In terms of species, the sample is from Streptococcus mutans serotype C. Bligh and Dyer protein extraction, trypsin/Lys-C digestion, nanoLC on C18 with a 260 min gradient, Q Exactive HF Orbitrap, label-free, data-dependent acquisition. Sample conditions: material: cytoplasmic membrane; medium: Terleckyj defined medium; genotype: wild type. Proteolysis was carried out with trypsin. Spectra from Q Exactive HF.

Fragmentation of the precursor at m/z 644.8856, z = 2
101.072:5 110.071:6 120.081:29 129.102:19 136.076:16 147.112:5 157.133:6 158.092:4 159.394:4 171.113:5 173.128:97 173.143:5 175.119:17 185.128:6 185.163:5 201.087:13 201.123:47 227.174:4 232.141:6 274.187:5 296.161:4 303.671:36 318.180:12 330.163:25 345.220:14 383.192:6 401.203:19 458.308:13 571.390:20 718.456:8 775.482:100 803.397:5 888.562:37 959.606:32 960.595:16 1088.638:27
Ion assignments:
120.081,imm F
157.133,int. AL-CO
158.092,y1-NH3
171.113,int. LG
173.128,a2
175.119,y1
185.128,int. AL
201.087,int. EA
201.123,b2
227.174,int. II
232.141,y2
318.180,int. LGF
330.163,b3
345.220,y3
383.192,b4-H2O
401.203,b4
458.308,y4
571.390,y5
718.456,y6
775.482,y7
888.562,y8
959.606,y9
1088.638,y10
Best match: SLEALGFIILGR, 0.99
Mods: none | Molecular formula: C60H101N15O16 | Monoisotopic mass: 1287.7551 Da | Mass error: +1.2 ppm | Share of listed intensity explained: 81% | Bonds covered: 10 of 11 | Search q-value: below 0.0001 | Source protein: Amidase (IGS65_002230, A0AAX1K3M6) | Residues: 103-114 | Taxon: Streptococcus mutans | Order not shown by the fragments: S1-L2